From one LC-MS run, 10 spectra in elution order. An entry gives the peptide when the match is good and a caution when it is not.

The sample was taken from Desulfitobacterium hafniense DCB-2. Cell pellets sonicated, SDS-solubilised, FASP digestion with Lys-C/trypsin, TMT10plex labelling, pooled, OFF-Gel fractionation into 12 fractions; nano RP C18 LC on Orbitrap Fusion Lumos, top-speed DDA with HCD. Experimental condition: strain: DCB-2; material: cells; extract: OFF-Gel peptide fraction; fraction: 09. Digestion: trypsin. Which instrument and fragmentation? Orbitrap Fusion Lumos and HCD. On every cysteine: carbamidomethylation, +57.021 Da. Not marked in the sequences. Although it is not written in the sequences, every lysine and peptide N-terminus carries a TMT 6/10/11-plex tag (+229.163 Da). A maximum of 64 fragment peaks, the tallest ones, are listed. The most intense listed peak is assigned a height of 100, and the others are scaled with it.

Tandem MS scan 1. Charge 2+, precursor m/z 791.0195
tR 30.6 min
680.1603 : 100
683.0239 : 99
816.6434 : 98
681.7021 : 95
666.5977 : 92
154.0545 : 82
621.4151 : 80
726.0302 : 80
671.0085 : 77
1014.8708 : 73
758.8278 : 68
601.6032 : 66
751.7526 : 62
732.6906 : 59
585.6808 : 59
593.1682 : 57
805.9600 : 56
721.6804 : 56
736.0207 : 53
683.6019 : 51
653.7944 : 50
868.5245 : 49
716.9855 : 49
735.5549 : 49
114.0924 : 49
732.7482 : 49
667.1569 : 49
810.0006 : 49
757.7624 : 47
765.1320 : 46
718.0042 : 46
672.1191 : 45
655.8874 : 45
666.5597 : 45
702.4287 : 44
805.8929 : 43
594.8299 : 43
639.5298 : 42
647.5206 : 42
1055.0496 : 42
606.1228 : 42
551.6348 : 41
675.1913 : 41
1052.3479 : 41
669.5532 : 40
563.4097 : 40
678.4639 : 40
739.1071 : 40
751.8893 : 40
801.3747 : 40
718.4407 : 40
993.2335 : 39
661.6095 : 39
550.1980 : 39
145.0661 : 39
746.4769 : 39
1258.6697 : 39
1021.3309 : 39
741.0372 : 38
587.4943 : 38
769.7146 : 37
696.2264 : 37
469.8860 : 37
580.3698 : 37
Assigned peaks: no ion series assigned
First choice: no confident match

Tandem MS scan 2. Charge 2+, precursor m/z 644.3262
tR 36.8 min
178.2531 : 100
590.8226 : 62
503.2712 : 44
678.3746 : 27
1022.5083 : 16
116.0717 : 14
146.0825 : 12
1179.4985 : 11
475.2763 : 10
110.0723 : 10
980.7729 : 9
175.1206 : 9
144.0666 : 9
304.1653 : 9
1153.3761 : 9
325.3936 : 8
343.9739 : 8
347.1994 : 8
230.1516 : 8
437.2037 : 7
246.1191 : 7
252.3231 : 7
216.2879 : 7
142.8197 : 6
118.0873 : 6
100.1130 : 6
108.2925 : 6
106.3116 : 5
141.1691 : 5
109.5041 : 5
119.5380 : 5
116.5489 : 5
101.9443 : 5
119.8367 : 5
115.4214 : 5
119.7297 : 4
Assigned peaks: no ion series assigned
First choice: unassigned

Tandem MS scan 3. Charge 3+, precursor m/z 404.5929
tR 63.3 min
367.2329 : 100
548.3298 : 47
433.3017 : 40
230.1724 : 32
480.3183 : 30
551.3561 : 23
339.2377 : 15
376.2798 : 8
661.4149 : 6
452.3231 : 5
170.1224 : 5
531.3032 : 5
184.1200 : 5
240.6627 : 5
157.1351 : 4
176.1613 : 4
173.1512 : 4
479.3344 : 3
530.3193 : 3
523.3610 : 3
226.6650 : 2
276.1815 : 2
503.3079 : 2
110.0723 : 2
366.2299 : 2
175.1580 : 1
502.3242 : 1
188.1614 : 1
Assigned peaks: no ion series assigned
First choice: none found

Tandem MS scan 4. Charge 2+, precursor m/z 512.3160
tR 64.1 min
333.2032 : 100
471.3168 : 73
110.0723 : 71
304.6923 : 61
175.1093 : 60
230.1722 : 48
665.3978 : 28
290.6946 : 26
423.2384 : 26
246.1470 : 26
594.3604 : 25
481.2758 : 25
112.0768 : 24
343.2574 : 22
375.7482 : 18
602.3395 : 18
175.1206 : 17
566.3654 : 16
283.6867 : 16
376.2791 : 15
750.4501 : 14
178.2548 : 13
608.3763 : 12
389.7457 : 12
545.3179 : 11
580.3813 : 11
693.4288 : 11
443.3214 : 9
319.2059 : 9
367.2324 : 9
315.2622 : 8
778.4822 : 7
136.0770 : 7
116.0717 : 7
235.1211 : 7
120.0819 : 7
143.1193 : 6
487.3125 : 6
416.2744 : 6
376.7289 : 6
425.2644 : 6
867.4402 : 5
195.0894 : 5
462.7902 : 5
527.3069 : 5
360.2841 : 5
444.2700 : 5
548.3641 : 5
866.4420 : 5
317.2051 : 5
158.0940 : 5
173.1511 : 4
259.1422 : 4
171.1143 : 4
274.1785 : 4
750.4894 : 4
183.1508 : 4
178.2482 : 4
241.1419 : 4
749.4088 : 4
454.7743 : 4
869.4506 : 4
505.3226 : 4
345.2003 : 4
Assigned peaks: no ion series assigned
First choice: no peptide assigned

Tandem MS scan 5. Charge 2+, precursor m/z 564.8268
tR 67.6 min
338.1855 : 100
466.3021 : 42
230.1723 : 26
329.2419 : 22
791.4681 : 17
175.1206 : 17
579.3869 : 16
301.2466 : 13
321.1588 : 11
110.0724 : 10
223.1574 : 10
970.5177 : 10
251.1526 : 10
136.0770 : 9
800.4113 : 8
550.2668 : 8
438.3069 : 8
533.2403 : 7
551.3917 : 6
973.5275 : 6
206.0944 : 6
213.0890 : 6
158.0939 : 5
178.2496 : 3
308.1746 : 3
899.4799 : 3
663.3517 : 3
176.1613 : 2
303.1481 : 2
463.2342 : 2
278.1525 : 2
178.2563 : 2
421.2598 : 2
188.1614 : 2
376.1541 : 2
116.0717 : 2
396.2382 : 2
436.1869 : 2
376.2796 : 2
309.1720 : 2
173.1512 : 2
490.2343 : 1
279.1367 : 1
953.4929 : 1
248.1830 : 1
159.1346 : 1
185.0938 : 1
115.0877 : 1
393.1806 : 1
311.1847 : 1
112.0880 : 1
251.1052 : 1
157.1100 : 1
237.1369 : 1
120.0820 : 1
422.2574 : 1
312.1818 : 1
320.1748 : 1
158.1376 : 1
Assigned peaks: 175.1206: y1; 338.1855: y2; 550.2668: y4; 663.3517: y5; 800.4113: y6; 329.2419: b1; 466.3021: b2; 579.3869: b3; 791.4681: b5; 396.2382: b5++; 157.1100: y1-H2O; 158.0939: y1-NH3; 320.1748: y2-H2O; 321.1588: y2-NH3; 436.1869: y3-NH3; 533.2403: y4-NH3; 301.2466: a1; 438.3069: a2; 551.3917: a3; 185.0938: PD-CO internal; 213.0890: PD internal; 223.1574: HI-CO internal; 251.1526: HI internal; 376.1541: PDY internal; 463.2342: HIPD internal; 110.0724: immonium H; 112.0880: immonium R-NH3; 136.0770: immonium Y; 230.1723: tag ion
First choice: VHIPDYR 75% or anything else 25%

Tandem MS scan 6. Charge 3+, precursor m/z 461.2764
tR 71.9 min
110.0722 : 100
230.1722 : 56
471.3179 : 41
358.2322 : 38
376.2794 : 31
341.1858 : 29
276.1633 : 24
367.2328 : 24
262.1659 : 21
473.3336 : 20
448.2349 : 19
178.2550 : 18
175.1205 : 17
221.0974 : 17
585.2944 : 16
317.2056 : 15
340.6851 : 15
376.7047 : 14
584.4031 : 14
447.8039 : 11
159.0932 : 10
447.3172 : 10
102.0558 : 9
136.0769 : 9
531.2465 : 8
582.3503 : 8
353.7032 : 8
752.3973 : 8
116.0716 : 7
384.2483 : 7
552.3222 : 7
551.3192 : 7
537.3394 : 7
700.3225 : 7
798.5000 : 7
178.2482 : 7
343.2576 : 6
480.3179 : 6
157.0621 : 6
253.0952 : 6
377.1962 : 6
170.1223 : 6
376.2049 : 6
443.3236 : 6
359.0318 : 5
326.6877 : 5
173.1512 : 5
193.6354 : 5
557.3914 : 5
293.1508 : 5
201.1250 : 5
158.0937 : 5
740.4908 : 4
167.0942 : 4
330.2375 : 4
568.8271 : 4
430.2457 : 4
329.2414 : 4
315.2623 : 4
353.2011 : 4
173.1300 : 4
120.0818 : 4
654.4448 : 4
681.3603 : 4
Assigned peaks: 376.2794: y1; 473.3336: y2; 367.2328: b1; 480.3179: b2; 537.3394: b3; 110.0722: immonium H; 159.0932: immonium W; 230.1722: tag ion
First choice: HLGWADPK 55% or anything else 45%

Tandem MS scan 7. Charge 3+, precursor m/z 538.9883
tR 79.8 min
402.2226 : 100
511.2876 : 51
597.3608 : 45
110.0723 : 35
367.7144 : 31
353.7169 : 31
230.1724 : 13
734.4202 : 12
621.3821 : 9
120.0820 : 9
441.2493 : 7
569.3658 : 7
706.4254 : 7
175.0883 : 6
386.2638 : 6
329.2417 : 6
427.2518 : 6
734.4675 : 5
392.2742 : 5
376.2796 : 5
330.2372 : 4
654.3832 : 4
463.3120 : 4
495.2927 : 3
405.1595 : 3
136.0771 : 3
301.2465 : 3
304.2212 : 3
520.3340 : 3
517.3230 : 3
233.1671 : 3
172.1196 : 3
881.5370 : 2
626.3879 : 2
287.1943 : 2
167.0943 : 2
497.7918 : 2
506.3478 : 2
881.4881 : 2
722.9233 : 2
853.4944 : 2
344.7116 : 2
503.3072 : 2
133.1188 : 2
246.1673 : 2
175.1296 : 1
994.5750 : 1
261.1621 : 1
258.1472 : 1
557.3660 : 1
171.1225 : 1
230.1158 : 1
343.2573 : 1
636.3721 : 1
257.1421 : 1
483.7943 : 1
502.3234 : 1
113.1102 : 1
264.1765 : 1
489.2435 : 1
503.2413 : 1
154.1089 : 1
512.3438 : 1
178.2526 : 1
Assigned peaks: no ion series assigned
First choice: not identified

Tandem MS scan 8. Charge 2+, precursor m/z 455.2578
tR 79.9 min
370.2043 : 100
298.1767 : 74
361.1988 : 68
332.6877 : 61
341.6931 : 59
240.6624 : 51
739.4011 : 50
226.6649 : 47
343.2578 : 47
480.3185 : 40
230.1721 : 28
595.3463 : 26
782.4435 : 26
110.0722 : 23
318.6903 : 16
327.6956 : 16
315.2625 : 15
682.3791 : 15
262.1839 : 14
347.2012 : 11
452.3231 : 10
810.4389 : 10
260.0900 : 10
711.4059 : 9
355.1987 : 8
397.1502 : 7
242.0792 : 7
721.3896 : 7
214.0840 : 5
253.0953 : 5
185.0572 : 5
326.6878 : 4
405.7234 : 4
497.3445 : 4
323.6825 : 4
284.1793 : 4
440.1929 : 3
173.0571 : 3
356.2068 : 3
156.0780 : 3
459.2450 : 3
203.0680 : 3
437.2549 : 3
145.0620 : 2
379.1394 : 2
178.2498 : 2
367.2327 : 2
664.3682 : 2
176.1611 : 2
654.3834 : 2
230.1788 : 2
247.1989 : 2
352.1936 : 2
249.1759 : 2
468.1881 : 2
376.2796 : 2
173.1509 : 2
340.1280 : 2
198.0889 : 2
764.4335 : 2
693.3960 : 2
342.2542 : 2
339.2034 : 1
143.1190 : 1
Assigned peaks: no ion series assigned
First choice: not identified

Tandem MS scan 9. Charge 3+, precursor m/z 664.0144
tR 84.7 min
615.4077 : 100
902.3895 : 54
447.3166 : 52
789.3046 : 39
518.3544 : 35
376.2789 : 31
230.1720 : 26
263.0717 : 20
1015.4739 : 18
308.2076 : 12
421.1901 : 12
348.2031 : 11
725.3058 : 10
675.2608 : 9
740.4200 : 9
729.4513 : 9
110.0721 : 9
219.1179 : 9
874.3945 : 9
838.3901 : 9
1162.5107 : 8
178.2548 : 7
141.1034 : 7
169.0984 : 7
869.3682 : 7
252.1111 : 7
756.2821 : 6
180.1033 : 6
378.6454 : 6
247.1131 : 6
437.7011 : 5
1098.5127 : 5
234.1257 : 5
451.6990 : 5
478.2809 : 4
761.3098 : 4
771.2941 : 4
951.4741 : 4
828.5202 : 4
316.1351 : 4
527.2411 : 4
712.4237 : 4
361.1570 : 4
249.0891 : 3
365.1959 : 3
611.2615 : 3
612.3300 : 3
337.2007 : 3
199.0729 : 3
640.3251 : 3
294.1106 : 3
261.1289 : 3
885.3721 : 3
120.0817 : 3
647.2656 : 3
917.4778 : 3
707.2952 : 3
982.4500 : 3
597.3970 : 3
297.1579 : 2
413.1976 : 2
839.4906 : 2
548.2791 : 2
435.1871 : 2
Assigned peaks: no ion series assigned
First choice: unassigned

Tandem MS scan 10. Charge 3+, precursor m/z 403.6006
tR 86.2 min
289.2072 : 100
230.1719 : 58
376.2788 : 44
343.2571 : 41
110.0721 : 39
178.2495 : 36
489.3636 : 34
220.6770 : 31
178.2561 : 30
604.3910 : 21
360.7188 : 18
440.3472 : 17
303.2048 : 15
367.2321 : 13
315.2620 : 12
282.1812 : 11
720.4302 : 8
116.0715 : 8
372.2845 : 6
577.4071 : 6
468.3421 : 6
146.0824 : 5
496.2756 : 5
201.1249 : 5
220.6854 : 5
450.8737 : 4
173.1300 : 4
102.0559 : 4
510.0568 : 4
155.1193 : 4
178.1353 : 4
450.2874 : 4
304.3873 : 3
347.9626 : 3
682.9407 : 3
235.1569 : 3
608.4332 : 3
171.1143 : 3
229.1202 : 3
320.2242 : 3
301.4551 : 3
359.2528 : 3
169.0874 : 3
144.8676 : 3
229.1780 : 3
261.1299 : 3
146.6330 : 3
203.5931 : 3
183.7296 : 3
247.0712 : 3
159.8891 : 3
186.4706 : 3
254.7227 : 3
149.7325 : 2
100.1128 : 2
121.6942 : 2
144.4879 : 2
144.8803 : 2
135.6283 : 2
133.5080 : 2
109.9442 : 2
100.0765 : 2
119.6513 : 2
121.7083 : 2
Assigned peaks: no ion series assigned
First choice: unknown